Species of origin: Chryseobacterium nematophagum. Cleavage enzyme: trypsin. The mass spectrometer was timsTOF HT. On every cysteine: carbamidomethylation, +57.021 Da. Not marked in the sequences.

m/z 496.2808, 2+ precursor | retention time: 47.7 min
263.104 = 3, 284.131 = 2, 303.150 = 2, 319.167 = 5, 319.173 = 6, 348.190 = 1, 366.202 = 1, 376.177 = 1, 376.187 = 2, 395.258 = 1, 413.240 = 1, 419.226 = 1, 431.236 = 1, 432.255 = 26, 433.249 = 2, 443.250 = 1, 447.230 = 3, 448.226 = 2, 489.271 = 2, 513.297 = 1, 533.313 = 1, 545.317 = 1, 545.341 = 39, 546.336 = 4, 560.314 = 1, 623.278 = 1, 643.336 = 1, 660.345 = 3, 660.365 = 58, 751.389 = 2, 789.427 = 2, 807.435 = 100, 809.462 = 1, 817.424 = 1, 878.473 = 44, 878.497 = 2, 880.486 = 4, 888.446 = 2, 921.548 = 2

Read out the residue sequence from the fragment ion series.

Precursor record: m/z 496.2808 | charge 2+ | neutral mass 990.547 Da.

From a start of water plus a proton (19.018), the y ions read from the C-terminal end:
y 319.173: +300.155 = a gap (residues unknown)
y 432.255: +113.082 = L/I
y 545.341: +113.086 = L/I
y 660.365: +115.024 = D
y 807.435: +147.070 = F
y 878.473: +71.038 = A
Subtract the last y ion from the whole peptide (MH+): 113.08 = L/I

The b-ion series, read from the N-terminus, with a start of 1.007 (one proton):
b 447.230: +446.223 = a gap (residues unknown)
b 560.314: +113.084 = L/I

Together the steps give LAFDLL{300.155}, with each open stretch written as its mass. L stands for leucine or isoleucine, which have the same mass.

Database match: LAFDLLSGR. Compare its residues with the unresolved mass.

The gap of 300.155 is SGR, calculated 300.155.
Total: 990.550 Da calculated, 990.547 Da from the precursor.

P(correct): 0.99
Assigned peaks: 263.104 (FD internal) | 319.173 (y3) | 376.187 (FDL internal) | 419.226 (a4) | 432.255 (y4) | 447.230 (b4) | 489.271 (FDLL internal) | 545.341 (y5) | 560.314 (b5) | 643.336 (y6-NH3) | 660.365 (y6) | 789.427 (y7-H2O) | 807.435 (y7) | 878.473 (y8)